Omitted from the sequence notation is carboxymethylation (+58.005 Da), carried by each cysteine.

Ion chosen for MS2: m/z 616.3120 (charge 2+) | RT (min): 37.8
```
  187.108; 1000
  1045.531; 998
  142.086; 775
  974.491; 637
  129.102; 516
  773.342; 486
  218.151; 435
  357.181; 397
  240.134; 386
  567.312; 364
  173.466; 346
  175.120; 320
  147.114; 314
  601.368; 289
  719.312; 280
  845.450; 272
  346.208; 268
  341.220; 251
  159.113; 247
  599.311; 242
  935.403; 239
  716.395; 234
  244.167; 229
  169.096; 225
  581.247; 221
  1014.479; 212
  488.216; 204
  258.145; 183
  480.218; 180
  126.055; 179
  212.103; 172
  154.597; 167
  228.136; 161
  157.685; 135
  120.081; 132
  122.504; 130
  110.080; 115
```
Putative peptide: EKEEQELQAK (prob. 45%); alternatively EEKEQELQAK (prob. 30%)
Two adjacent residues could be the other way round.
Precursor neutral mass: 1230.609 Da
Peak annotations (best match): 129.102 y1-H2O, 147.114 y1, 218.151 y2, 240.134 b2-H2O, 258.145 b2, 346.208 y3, 716.395 y6, 773.342 b6, 845.450 y7, 974.491 y8, 1014.479 b8

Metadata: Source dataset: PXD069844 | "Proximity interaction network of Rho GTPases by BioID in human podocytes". Sample source (organism): Homo sapiens. Sample conditions: material: immortalized podocytes, streptavidin pulldown; treatment: BioID bait Cdc42; genotype: wild type. Digest: trypsin. Recorded on Orbitrap Fusion.